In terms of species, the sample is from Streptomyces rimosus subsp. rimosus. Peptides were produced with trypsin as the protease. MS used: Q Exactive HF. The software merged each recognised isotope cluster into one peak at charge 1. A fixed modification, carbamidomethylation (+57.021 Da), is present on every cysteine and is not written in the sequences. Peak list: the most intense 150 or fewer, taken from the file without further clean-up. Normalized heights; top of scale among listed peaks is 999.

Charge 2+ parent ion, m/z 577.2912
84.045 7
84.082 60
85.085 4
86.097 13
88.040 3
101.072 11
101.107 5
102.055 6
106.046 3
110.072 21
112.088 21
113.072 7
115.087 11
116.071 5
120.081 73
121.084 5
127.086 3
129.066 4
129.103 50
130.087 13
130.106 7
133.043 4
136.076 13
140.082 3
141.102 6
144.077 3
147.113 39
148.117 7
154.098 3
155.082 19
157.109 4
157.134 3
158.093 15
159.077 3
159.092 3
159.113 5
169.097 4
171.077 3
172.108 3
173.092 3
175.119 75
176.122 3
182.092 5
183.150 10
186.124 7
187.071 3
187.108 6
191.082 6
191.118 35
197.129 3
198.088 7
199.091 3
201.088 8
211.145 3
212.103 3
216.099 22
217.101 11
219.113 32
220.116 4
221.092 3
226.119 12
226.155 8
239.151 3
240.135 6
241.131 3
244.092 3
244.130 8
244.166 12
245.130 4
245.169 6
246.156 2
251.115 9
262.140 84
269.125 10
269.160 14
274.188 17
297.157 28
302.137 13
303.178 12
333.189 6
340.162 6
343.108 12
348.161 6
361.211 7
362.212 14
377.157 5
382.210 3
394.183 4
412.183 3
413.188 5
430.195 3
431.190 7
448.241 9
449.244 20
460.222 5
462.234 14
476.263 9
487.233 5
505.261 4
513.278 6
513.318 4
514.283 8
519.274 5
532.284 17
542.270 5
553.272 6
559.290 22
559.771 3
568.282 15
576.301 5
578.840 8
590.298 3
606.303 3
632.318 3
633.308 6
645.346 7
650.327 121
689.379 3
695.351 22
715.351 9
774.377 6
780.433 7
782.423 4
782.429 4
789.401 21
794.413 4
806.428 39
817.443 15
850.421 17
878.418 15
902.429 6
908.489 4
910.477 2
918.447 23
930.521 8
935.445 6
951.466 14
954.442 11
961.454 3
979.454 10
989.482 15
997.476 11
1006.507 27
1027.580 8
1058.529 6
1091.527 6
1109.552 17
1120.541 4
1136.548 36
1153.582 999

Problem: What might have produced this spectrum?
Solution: FAERPGGYTR
Est. probability: 0.99
Other candidates: none found

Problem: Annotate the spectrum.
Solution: 175.119 y1; 553.272 y5; 650.327 y6; 806.428 y7; 1006.507 y9; 219.113 b2; 715.351 b7; 878.418 b8; 157.109 y1-18; 158.093 y1-17; 632.318 y6-18; 789.401 y7-17; 918.447 y8-17; 989.482 y9-17; 487.233 b4-17; 961.454 b9-18; 191.118 a2; 850.421 a8; 568.282 prec-18^2; 1153.582 prec; 212.103 int. PGG; 84.045 E-18 immonium; 102.055 E immonium; 112.088 R-17 immonium; 120.081 F immonium; 136.076 Y immonium; 121.084 F immonium isotope; 176.122 y1 isotope; 220.116 b2 isotope

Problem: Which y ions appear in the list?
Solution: y1, y5, y6, y7 and y9.

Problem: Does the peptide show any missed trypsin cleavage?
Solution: No.

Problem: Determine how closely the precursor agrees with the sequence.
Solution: Compared with the calculated m/z (577.2911), the error amounts to +0.2 ppm.

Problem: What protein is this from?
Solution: Large ribosomal subunit protein bL17 (rplQ, A0ABY3Z470), residues 87 to 96.